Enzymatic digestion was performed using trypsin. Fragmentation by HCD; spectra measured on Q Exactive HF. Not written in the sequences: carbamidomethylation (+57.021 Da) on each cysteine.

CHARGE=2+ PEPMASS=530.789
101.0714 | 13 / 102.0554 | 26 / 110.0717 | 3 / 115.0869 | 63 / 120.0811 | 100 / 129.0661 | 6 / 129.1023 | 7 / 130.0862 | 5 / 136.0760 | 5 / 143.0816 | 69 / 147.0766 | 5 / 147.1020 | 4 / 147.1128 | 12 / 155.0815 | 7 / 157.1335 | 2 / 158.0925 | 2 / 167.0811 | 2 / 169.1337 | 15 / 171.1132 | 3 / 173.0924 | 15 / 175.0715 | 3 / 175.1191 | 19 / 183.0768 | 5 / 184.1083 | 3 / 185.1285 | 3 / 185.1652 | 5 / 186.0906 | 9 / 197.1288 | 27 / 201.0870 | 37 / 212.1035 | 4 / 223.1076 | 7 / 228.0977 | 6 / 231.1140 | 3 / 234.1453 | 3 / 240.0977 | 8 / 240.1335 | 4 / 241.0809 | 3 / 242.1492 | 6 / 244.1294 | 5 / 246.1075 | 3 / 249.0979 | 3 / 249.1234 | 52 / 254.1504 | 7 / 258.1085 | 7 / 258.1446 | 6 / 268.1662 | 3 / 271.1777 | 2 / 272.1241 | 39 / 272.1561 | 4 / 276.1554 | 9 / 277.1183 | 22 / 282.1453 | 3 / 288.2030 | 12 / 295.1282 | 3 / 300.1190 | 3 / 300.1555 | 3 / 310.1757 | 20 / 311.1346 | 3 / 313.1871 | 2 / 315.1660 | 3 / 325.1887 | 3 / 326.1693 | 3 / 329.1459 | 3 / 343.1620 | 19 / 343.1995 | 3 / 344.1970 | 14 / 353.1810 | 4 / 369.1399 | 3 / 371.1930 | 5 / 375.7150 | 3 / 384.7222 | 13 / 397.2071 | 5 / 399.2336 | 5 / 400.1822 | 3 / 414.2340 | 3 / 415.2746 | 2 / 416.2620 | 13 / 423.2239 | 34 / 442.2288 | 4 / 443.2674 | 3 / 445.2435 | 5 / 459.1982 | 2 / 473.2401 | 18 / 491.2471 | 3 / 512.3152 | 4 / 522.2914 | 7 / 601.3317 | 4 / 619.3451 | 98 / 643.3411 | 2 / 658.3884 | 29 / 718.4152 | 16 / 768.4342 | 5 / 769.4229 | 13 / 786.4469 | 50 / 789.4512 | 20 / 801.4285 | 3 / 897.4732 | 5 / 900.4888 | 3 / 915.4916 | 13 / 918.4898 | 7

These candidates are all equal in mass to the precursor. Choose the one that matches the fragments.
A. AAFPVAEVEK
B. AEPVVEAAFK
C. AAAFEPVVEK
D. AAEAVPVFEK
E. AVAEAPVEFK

AAEAVPVFEK, candidate D. Matched b and y ions by option: 4 for A, 3 for B, 4 for C, 13 for D and 9 for E.

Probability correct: 0.99
Labelled peaks: 147.1128 y1+ +K, 276.1554 y2+ +E, 423.2239 y3+ +F, 522.2914 y4+ +V, 619.3451 y5+ +P, 310.1757 y5++, 718.4152 y6+ +V, 789.4512 y7+ +A, 918.4898 y8+ +E, 143.0816 b2+ +AA, 272.1241 b3+ +E, 343.1620 b4+ +A, 442.2288 b5+ +V, 129.1023 y1-H2O+, 130.0862 y1-NH3+, 258.1446 y2-H2O+, 601.3317 y5-H2O+, 900.4888 y8-H2O+, 115.0869 a2+, 244.1294 a3+, 315.1660 a4+, 414.2340 a5+, 169.1337 int VP-CO, 171.1132 int AV, 173.0924 int AE-CO, 183.0768 int AE-H2O, 197.1288 int VP, 201.0870 int AE, 268.1662 int AVP, 282.1453 int EAV-H2O, 300.1555 int EAV, 344.1970 int PVF, 371.1930 int AEAV, 397.2071 int EAVP, 443.2674 int VPVF, 473.2401 int PVFE, 102.0554 imm. E, 120.0811 imm. F
Likely interfering peptide: FEQELQLR [z=2] - 175.1191 y1+, 277.1183 b2+, 288.2030 y2+, 416.2620 y3+, 658.3884 y5+, 786.4469 y6+, 915.4916 y7+